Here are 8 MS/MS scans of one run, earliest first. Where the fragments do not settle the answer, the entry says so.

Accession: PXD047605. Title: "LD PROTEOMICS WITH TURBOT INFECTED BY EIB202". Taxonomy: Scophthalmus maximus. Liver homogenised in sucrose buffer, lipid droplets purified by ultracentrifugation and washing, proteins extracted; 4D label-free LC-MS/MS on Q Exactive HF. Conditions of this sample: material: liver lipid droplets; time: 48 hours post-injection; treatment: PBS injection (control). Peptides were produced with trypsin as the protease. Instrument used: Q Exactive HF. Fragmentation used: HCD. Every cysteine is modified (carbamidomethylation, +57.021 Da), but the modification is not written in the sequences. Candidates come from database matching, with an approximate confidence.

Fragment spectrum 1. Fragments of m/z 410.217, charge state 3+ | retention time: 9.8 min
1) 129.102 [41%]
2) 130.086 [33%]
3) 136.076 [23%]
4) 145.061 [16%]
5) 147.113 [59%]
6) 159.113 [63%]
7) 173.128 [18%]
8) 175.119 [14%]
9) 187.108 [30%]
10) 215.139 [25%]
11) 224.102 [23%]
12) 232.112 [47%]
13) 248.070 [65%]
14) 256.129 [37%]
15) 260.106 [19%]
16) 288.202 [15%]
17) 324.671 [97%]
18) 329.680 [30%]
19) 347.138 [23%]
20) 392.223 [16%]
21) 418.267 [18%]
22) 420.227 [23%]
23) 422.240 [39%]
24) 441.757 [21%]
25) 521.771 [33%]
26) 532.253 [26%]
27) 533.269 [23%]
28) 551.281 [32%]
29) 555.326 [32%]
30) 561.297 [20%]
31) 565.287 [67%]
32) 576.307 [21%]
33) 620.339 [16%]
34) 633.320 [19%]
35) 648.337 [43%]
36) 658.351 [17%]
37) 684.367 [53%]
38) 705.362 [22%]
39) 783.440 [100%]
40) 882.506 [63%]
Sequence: VSCVVEHASLK (confidence 99%)
PTMs: only the fixed ones | Bond coverage: 8 of 10
What each peak is: y1-H2O = 129.102, y1-NH3 = 130.086, y1 = 147.113, a2 = 159.113, b2 = 187.108, CV-CO internal = 232.112, SC internal = 248.070, CV internal = 260.106, b3 = 347.138, y7(2+) = 392.223, y4 = 418.267, y8(2+) = 441.757, y9(2+) = 521.771, y5 = 555.326, y10(2+) = 565.287, y6 = 684.367, y7 = 783.440, y8 = 882.506
Likely also present: DGPEGFAK (2+, m/z 410.70): y4 = 422.240, y5 = 551.281, y6 = 648.337, y7 = 705.362

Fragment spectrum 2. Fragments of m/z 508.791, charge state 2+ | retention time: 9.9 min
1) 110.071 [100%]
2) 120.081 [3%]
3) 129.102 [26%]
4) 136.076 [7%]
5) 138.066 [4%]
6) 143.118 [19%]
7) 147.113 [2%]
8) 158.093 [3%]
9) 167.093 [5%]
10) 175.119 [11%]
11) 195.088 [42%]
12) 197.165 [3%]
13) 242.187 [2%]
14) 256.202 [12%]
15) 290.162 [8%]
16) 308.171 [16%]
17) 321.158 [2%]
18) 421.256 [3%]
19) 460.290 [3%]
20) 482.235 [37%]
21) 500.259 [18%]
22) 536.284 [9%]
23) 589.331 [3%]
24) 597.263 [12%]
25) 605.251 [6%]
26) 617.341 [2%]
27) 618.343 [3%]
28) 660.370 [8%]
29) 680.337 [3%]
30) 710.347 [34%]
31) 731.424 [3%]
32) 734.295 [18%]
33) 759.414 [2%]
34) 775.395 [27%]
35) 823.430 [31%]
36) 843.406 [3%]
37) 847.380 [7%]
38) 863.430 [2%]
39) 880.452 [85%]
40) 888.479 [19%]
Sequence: KLDAELTAR (confidence 90%)
PTMs: none | Bond coverage: 6 of 8
What each peak is: y1-NH3 = 158.093, y1 = 175.119, b2 = 242.187, y4 = 460.290, y5 = 589.331, y6 = 660.370, y7 = 775.395, y8 = 888.479
Likely also present: HGIIDSGYR (2+, m/z 509.26): b2 = 195.088, b3 = 308.171, b4 = 421.256, y4 = 482.235, b5 = 536.284, y5 = 597.263, b7 = 680.337, y6 = 710.347, y7 = 823.430, b8 = 843.406, y8 = 880.452

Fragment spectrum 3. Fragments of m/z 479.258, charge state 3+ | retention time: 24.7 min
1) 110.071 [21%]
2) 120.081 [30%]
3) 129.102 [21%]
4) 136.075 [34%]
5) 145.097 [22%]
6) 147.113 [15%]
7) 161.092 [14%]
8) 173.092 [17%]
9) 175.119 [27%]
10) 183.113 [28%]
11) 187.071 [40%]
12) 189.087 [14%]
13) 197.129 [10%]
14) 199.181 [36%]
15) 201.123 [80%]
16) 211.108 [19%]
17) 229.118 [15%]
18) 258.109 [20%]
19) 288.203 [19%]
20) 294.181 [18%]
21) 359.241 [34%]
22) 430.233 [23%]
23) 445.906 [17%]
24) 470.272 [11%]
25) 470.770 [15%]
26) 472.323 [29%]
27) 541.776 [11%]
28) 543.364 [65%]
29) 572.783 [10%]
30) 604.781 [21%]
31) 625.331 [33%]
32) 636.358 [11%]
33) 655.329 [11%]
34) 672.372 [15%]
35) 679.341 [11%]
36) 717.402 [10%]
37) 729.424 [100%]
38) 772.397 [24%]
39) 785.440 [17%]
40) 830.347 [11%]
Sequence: VSSGGDIALHLNPR (confidence 60%)
What each peak is: H immonium = 110.071, y1 = 175.119, y12(2+) = 625.331, y5 = 636.358
Likely also present: EVGEALALR (2+, m/z 479.27): b2 = 229.118, y2 = 288.203, y3 = 359.241, y4 = 472.323, y5 = 543.364, y7 = 729.424

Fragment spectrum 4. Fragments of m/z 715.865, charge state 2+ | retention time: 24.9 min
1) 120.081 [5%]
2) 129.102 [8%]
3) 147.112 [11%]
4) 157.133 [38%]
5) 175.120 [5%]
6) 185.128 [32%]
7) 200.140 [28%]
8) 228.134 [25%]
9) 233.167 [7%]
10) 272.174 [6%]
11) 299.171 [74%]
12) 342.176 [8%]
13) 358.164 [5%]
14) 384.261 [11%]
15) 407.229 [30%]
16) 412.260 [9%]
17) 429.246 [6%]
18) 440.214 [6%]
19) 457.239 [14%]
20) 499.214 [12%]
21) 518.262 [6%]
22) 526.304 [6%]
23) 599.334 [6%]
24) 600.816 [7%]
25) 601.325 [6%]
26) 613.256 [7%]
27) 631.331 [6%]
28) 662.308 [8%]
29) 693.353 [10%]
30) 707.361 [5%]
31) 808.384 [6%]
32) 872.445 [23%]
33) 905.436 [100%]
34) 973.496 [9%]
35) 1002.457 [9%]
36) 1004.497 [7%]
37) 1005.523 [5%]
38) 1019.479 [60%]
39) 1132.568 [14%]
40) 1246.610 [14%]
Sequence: AININPDSAQPYK (confidence 99%)
PTMs: none | Bond coverage: 8 of 12
What each peak is: y1-H2O = 129.102, y1 = 147.112, a2 = 157.133, b2 = 185.128, IN-CO internal = 200.140, IN internal = 228.134, b3 = 299.171, NIN internal = 342.176, a4 = 384.261, y3 = 407.229, b4 = 412.260, INPD internal = 440.214, PDSAQ internal = 499.214, y4-NH3 = 518.262, b5 = 526.304, y6 = 693.353, precursor-NH3(2+) = 707.361, y7 = 808.384, y8 = 905.436, y9-NH3 = 1002.457, y9 = 1019.479, y10 = 1132.568, y11 = 1246.610
Likely also present: IEDVTPIPSDSTR (2+, m/z 715.36): y1 = 175.120, b3 = 358.164, y6 = 662.308, y8 = 872.445, y9 = 973.496

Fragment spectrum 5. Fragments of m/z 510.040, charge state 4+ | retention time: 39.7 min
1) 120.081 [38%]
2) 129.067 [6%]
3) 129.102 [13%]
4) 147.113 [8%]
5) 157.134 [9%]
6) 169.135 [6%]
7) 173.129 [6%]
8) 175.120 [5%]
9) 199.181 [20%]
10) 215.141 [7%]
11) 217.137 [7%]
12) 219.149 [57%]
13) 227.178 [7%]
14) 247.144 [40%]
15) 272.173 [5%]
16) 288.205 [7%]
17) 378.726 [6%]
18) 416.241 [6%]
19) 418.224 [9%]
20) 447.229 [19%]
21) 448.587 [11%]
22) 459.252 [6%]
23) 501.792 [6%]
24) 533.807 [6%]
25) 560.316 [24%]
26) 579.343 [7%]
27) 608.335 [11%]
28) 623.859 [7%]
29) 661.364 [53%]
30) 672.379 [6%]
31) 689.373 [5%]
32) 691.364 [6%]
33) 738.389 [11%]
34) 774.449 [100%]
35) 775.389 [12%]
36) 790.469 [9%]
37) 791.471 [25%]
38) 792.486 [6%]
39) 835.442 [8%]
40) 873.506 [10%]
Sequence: AHIHLASLQSSLSLGHLPR (confidence 90%)
PTMs: none | Bond coverage: 5 of 18
What each peak is: y1 = 175.120, y2 = 272.173, b4 = 459.252, y10(2+) = 533.807, y5 = 579.343

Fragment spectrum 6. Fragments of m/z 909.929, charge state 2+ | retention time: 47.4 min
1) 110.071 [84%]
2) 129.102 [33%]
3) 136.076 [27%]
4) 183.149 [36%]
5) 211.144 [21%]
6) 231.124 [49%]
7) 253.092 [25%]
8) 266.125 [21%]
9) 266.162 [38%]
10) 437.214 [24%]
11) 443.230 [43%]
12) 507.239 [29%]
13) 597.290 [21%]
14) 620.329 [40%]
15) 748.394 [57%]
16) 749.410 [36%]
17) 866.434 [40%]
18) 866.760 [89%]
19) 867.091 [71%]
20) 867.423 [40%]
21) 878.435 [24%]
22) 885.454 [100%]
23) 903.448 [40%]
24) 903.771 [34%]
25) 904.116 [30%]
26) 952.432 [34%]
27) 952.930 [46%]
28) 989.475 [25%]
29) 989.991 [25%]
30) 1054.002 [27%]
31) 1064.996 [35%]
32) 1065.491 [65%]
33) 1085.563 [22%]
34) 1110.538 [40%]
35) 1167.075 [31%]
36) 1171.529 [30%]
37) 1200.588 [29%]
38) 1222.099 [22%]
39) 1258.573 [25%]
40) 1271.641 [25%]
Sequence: HDALWIDM[Oxidation]NEVANFK (confidence 60%)
What each peak is: H immonium = 110.071, y1-H2O = 129.102, b2 = 253.092, b4 = 437.214
Likely also present: KHQILEQAVEDYADTVHQLSGTSR (3+, m/z 909.13): b2 = 266.162, y7 = 748.394, y8 = 885.454, y10 = 1085.563, y12 = 1271.641

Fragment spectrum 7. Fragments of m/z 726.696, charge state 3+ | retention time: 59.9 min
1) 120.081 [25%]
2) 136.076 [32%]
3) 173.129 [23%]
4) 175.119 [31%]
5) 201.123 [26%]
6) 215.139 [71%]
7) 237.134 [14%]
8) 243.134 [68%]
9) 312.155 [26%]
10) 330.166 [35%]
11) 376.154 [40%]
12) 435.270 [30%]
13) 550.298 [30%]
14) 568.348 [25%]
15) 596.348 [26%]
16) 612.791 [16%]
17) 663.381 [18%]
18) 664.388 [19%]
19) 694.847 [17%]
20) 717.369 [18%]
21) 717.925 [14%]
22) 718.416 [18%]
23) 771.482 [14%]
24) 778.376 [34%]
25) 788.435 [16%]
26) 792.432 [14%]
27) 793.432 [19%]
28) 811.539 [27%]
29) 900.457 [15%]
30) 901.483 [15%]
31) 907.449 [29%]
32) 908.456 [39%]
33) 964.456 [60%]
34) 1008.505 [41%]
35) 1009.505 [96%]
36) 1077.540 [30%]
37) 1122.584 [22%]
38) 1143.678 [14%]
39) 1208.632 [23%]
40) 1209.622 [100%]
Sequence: VAHLEFCYQELTQLAAER (confidence 60%)
What each peak is: F immonium = 120.081, Y immonium = 136.076, y1 = 175.119, b5 = 550.298, y7 = 788.435
Likely also present: DLM[Oxidation]LWM[Oxidation]EDVIR (2+, m/z 726.85): b3 = 376.154, y6 = 778.376, y7 = 964.456, y8 = 1077.540

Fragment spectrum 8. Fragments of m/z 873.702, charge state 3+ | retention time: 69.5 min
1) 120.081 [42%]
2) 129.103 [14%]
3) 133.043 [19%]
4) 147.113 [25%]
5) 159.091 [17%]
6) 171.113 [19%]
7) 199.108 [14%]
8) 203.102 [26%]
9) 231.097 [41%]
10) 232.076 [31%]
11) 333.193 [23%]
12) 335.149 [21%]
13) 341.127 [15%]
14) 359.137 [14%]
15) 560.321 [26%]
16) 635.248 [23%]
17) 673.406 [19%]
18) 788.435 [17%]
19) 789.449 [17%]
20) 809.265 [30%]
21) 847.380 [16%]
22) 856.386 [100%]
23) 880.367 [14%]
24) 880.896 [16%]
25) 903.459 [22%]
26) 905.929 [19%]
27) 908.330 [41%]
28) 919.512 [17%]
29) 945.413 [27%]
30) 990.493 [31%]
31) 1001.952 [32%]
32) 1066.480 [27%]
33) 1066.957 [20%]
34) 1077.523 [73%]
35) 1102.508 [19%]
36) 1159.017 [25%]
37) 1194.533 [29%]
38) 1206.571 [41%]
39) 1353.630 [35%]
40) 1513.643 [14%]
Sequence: ACMEEGMVPTCFESSDDLGGLWK (confidence 99%)
PTMs: only the fixed ones | Bond coverage: 13 of 22 | Protein match: Flavin-containing monooxygenase (SMAX5B_017607, A0A2U9C3Z0) | Protein positions: 307-329
What each peak is: F immonium = 120.081, y1-H2O = 129.103, C(cam) immonium = 133.043, y1 = 147.113, W immonium = 159.091, LG internal = 171.113, PT internal = 199.108, b2 = 232.076, y2 = 333.193, PTC-H2O internal = 341.127, PTC internal = 359.137, y5 = 560.321, PTCFE internal = 635.248, y6 = 673.406, y7 = 788.435, b7 = 809.265, y15-H2O(2+) = 847.380, y15(2+) = 856.386, y8 = 903.459, y16(2+) = 905.929, b8 = 908.330, y9 = 990.493, y10 = 1077.523, y11 = 1206.571, y12 = 1353.630